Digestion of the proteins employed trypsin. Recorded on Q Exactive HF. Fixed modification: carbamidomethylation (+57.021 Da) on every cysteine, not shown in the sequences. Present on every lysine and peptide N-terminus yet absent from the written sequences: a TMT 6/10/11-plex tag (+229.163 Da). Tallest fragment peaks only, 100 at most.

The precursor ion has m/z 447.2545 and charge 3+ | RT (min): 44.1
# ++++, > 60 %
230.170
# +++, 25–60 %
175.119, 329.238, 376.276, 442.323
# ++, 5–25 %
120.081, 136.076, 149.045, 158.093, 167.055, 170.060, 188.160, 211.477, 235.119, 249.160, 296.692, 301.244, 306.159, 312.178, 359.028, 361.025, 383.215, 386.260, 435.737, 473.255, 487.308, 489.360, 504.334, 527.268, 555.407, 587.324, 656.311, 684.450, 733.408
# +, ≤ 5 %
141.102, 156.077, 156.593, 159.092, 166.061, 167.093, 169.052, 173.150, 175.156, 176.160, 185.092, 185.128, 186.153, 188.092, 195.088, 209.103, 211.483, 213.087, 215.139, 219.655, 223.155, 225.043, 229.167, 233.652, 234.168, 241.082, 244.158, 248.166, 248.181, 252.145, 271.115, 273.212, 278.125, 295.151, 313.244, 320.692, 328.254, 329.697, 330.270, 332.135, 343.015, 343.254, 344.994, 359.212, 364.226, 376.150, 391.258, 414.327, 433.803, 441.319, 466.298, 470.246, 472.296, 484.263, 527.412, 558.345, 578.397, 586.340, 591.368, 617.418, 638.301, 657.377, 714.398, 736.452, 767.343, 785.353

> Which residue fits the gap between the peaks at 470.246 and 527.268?
A gap of 57.022 fits glycine (G), residue mass 57.021.

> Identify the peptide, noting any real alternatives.
1. VLLEEGSAHR - secure

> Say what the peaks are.
156.593 (y2(2+)), 158.093 (y1-NH3), 175.119 (y1), 230.170 (whole tag), 295.151 (y2-NH3), 301.244 (a1), 312.178 (y2), 329.238 (b1), 383.215 (y3), 414.327 (a2), 442.323 (b2), 470.246 (y4), 527.268 (y5), 527.412 (a3), 555.407 (b3), 638.301 (y6-H2O), 656.311 (y6), 684.450 (b4), 767.343 (y7-H2O), 785.353 (y7)

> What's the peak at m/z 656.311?
m/z 656.311 is due to y6, that is, the last 6 residues (EGSAHR), charge 1+.

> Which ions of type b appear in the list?
b1, b2, b3 and b4.

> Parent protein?
Ubiquitin-like protein 4A (Ubl4a, P21126), residues 77 to 86 (shared; other genes: 2).